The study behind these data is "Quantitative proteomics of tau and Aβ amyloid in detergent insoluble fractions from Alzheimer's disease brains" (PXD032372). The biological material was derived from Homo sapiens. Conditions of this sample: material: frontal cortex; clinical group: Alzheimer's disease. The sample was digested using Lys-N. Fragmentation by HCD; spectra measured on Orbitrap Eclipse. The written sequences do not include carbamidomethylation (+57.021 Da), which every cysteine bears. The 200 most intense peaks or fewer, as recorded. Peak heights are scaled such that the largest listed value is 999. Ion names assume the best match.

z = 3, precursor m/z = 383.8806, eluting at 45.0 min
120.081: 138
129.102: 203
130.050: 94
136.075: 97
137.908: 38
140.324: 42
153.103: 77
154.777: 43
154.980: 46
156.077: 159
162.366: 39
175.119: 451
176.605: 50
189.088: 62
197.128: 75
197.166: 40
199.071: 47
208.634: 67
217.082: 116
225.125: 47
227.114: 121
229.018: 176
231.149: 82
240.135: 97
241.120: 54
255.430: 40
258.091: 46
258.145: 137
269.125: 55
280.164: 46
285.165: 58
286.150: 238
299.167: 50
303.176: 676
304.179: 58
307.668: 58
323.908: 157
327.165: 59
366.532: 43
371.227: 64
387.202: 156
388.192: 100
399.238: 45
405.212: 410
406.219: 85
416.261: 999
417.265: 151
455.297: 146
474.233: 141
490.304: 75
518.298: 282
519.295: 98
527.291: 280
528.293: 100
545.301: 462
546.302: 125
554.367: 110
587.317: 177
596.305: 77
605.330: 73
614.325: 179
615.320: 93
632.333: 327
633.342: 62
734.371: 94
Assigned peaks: [(120.081, "F immonium"), (175.119, "y1"), (189.088, "internal-SE-CO"), (199.071, "internal-SE-H2O"), (208.634, "y3²⁺"), (217.082, "internal-SE"), (240.135, "b2-H2O"), (241.120, "b2-NH3"), (258.145, "b2"), (285.165, "y2-H2O"), (286.150, "y2-NH3"), (303.176, "y2"), (304.179, "y2 13C"), (307.668, "y5-H2O²⁺"), (387.202, "b3-H2O"), (388.192, "b3-NH3"), (399.238, "y3-NH3"), (405.212, "b3"), (406.219, "b3 13C"), (416.261, "y3"), (417.265, "y3 13C"), (490.304, "a4"), (518.298, "b4"), (527.291, "y4-H2O"), (528.293, "y4-H2O 13C"), (545.301, "y4"), (546.302, "y4 13C"), (587.317, "b5-H2O"), (605.330, "b5"), (614.325, "y5-H2O"), (632.333, "y5"), (633.342, "y5 13C"), (734.371, "b6")]
Match: KEFLSELQR
Confidence: 0.99
Modifications: none | Precursor mass error: +0.9 ppm | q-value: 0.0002 | From protein: Septin-8 (SEPTIN8, Q92599) | Position in protein: 331-339 | Residues whose order the peaks leave open: K1-E2